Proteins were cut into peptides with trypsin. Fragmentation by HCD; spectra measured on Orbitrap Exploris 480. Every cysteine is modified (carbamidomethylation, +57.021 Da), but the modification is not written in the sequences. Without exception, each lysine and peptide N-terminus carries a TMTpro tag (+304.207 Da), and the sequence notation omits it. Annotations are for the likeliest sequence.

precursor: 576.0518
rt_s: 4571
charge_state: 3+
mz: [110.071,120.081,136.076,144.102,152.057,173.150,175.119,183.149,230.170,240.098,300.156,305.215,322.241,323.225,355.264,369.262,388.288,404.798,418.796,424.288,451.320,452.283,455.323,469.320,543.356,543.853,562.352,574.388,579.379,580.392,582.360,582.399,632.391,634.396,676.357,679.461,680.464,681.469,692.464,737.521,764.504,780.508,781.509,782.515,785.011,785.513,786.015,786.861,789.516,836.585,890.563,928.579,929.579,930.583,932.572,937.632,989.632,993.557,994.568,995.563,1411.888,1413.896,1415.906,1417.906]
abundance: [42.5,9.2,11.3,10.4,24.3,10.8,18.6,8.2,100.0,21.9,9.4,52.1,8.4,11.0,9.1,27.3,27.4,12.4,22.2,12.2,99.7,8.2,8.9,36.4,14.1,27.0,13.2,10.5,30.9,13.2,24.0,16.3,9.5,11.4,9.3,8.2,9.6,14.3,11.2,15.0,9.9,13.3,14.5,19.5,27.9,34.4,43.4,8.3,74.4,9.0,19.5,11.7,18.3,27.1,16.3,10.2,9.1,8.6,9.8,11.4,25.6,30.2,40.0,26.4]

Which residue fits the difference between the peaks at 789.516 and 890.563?
The residue matching the gap of 101.047 is threonine (T), residue mass 101.048.

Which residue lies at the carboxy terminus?
K = lysine.

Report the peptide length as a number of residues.
The peptide has 7 residues.

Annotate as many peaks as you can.
tag ion (305.215) | b1²⁺ (369.262) | b2²⁺ (418.796) | y1 (451.320) | b3²⁺ (469.320) | y2-NH3 (562.352) | b5²⁺ (574.388) | y2 (579.379) | y3 (692.464) | b1 (737.521) | y4 (789.516) | b2 (836.585) | y5 (890.563) | b3 (937.632) | y6 (989.632)

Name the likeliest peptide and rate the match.
1. KVTPLQK, probability 0.99

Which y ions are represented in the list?
y1, y2, y3, y4, y5 and y6.

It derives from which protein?
FAST kinase domain-containing protein 4 (TBRG4, Q969Z0), residues 488 to 494.